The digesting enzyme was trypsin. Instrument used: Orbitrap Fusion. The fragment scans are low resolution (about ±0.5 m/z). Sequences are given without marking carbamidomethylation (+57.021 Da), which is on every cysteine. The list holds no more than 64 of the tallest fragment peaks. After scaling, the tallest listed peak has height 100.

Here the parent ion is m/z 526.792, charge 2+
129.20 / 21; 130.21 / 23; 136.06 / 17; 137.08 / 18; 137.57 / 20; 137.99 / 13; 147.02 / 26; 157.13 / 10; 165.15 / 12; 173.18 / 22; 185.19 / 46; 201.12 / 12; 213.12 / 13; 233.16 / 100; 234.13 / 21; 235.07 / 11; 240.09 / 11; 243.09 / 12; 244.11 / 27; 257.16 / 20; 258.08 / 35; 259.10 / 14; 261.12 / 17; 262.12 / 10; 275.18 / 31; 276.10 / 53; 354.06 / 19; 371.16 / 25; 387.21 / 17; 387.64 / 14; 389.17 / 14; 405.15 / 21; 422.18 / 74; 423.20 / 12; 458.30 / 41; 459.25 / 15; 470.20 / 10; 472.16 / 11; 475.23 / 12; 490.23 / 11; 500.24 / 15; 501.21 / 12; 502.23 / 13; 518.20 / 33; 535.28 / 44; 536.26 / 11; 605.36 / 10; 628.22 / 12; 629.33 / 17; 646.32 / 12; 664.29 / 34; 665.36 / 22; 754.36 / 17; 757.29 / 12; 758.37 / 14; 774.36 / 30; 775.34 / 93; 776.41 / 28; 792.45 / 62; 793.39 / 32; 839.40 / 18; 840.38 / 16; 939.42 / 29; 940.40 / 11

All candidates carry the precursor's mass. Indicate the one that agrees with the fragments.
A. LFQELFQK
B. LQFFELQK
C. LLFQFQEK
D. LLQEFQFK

The answer is A. Matched b and y ions per candidate: 11 for A, 9 for B, 5 for C and 4 for D.

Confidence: high, 99%
Identified fragments: {"147.02": "y1", "233.16": "a2", "243.09": "b2-H2O", "257.16": "y2-H2O", "258.08": "y2-NH3", "261.12": "b2", "275.18": "y2", "371.16": "b3-H2O", "389.17": "b3", "405.15": "y3-NH3", "422.18": "y3", "423.20": "y3 isotope", "470.20": "y7++", "490.23": "a4", "500.24": "b4-H2O", "535.28": "y4", "536.26": "y4 isotope", "646.32": "y5-H2O", "664.29": "y5", "792.45": "y6", "793.39": "y6 isotope", "939.42": "y7", "940.40": "y7 isotope"}